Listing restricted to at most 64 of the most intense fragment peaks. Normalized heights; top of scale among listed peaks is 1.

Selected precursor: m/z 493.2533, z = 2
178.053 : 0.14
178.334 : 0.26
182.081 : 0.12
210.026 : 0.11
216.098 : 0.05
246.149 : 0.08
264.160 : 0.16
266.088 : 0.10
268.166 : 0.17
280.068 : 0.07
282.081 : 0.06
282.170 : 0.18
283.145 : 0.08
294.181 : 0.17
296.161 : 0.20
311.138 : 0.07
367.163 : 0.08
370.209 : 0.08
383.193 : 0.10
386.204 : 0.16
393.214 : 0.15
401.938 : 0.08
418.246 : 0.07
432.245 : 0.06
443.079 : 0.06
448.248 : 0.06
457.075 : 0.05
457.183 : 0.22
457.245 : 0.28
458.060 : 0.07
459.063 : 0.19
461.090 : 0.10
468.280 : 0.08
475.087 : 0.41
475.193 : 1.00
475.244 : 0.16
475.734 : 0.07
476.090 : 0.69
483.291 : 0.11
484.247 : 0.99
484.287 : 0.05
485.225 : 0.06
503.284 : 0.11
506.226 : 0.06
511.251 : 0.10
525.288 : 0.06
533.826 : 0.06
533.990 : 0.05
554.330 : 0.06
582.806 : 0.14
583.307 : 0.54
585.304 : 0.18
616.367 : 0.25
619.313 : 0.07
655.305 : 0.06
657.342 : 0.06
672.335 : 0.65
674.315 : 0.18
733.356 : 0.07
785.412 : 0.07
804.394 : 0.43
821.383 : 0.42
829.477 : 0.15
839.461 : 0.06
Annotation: y2 = 294.181 | b3-H2O = 296.161 | b4-H2O = 383.193 | y6^2+ = 393.214 | y3 = 457.245 | p-H2O^2+ = 484.247 | b5-H2O = 511.251 | y4 = 585.304 | y5-NH3 = 655.305 | y5 = 672.335 | b6-H2O = 674.315 | b7-H2O = 821.383
First choice: EAISQYFK
Estimated probability: 0.99
PTMs: none; Molecular formula: C46H68N10O14; Monoisotopic mass: 984.4916 Da; Explained intensity: 31%; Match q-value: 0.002; Stretches of unproven order: E1-A2, F7-K8

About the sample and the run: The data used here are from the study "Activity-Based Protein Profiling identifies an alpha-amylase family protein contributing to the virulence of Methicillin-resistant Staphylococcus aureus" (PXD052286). Source species: Staphylococcus aureus. Conditions of this sample: strain: USA300 JE2; material: cells; medium: tryptic soy agar with 100 mM MgCl2; time: 24 h growth; extract: streptavidin enrichment of probe-labelled proteins. Proteins were digested with trypsin. MS instrument: LTQ Orbitrap | fragmentation: CID.